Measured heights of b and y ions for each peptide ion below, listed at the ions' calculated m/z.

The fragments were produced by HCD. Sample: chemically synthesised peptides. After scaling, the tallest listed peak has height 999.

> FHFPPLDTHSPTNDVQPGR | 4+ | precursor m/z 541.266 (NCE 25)
165.100/70 y3^2
175.119/60 y1
232.140/20 y2
285.135/220 b2
313.658/60 b5^2
329.193/809 y3
370.200/20 b6^2
432.203/300 b3
457.252/669 y4
529.256/20 b4
536.248/120 b14^3
556.320/50 y5
638.809/10 b11^2
671.347/20 y6
689.333/130 b12^2
746.354/170 b13^2
803.868/999 b14^2
817.400/10 y15^2
853.402/210 b15^2
854.420/90 b7
1179.558/20 b10

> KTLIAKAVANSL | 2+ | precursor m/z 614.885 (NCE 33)
132.102/206 y1
219.134/999 y2
230.150/500 b2
328.229/147 b6^2
333.177/235 y3
343.234/264 b3
404.214/147 y4
413.281/88 b8^2
448.800/147 b9^2
456.318/500 b4
503.282/88 y5
505.821/176 b10^2
527.355/441 b5
549.338/264 b11^2
574.320/88 y6
655.450/206 b6
702.414/323 y7
726.487/264 b7
773.452/646 y8
825.556/411 b8
886.536/441 y9
896.593/411 b9
999.620/529 y10
1010.636/206 b10
1100.667/382 y11

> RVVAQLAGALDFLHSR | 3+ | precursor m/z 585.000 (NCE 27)
175.119/50 y1
200.109/50 y3^2
256.651/30 y4^2
262.151/190 y2
277.674/240 b5^2
330.185/200 y5^2
334.216/340 b6^2
355.245/50 b3
369.735/390 b7^2
387.698/150 y6^2
398.245/539 b8^2
399.210/400 y3
426.282/110 b4
433.764/310 b9^2
444.240/340 y7^2
479.759/160 y8^2
490.306/60 b10^2
508.270/360 y9^2
512.294/260 y4
543.788/230 y10^2
547.819/120 b11^2
554.341/979 b5
600.330/80 y11^2
621.354/60 b12^2
659.362/400 y5
667.425/649 b6
738.462/320 b7
746.425/130 b14^2
774.389/999 y6
789.941/40 b15^2
795.484/490 b8
798.946/30 y15^2
866.521/629 b9
887.473/549 y7
958.510/170 y8
979.605/70 b10
1015.532/759 y9
1086.569/240 y10
1094.632/180 b11
1199.653/40 y11
1241.700/60 b12
1354.784/50 b13